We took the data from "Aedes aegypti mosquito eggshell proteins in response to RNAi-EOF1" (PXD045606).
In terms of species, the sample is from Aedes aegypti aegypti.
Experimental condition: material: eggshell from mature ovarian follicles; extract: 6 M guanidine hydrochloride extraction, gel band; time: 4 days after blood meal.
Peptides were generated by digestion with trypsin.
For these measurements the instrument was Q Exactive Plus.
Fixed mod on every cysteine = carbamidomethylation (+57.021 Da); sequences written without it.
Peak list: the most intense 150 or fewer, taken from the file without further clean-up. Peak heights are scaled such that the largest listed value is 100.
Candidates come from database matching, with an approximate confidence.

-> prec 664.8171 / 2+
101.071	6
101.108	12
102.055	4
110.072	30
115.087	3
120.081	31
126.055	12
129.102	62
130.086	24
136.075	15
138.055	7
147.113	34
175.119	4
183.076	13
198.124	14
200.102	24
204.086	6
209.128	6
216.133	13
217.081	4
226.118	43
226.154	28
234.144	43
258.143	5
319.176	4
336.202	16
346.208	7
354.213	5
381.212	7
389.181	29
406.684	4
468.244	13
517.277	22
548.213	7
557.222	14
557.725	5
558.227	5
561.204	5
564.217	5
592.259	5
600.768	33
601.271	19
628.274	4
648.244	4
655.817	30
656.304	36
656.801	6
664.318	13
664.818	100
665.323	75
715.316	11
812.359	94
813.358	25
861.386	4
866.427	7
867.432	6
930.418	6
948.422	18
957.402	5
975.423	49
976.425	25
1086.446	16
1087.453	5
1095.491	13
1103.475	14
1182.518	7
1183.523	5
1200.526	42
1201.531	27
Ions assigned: {"664.82": "parent^2", "812.36": "y7", "665.32": "parent^2 13C", "129.10": "y1-H2O", "975.42": "y8", "234.14": "y2", "226.12": "int. PQ", "1200.53": "y10", "656.30": "parent-NH3^2", "147.11": "y1", "600.77": "y10^2", "120.08": "imm(F)", "655.82": "parent-H2O^2", "389.18": "int. PQY", "226.15": "b2", "1201.53": "y10 13C", "976.43": "y8 13C", "813.36": "y7 13C", "130.09": "y1-NH3", "517.28": "b4", "601.27": "y10^2 13C", "948.42": "b8", "336.20": "b3-H2O", "1086.45": "y9-NH3", "136.08": "imm(Y)", "1103.48": "y9", "198.12": "int. PQ-CO", "216.13": "y2-H2O", "1095.49": "b9", "468.24": "y4", "101.11": "a1", "381.21": "y3", "1182.52": "b10", "101.07": "imm(Q)", "930.42": "b8-H2O", "656.80": "parent-NH3^2 13C", "209.13": "b2-NH3", "1183.52": "b10 13C", "1087.45": "y9-NH3 13C", "354.21": "b3", "957.40": "y8-H2O", "592.26": "y10-NH3^2", "861.39": "b7", "406.68": "y7^2", "628.27": "y5"}
Putative IDs:
* KPQYPSCSFSK [secure, 99%]
Theoretical neutral mass: 1327.6231 Da; Explained intensity: 84%; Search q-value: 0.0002; Measured neutral mass: 1327.620 Da